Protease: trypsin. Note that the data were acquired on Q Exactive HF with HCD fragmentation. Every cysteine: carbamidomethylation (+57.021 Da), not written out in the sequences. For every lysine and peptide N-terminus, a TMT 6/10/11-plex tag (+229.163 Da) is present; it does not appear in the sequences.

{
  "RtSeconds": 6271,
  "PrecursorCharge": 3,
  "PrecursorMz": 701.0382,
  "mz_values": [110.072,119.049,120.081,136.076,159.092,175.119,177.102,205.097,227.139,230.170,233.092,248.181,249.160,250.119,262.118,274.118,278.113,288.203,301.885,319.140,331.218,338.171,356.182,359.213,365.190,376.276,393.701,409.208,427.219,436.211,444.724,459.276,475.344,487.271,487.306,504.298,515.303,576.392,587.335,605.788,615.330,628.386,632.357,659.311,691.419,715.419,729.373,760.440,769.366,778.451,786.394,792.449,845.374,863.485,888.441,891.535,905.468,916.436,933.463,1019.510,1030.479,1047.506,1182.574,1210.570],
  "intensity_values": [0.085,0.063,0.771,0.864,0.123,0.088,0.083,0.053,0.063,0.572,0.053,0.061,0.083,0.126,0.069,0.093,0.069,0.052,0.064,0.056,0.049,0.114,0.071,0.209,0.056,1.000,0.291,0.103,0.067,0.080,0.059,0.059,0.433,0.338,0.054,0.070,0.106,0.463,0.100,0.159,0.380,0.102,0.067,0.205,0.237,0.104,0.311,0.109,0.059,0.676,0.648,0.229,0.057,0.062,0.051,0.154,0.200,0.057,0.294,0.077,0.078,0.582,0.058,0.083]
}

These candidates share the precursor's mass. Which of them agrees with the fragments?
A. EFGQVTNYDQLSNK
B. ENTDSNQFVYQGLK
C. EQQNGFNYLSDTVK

Final answer: C, EQQNGFNYLSDTVK. b and y ions matched in the spectrum: 2 for A, 2 for B and 14 for C.

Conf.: 99%
Peak assignments:
376.276,y1
475.344,y2
576.392,y3
691.419,y4
778.451,y5
891.535,y6
359.213,b1
487.271,b2
615.330,b3
729.373,b4
786.394,b5
933.463,b6
1047.506,b7
1210.570,b8
760.440,y5-18
769.366,b5-17
916.436,b6-17
1030.479,b7-17
331.218,a1
459.276,a2
587.335,a3
905.468,a6
1019.510,a7
1182.574,a8
177.102,int. GF-28
205.097,int. GF
250.119,int. NY-28
262.118,int. FN
278.113,int. NY
319.140,int. NGF
120.081,Imm-F
136.076,Imm-Y
230.170,intact tag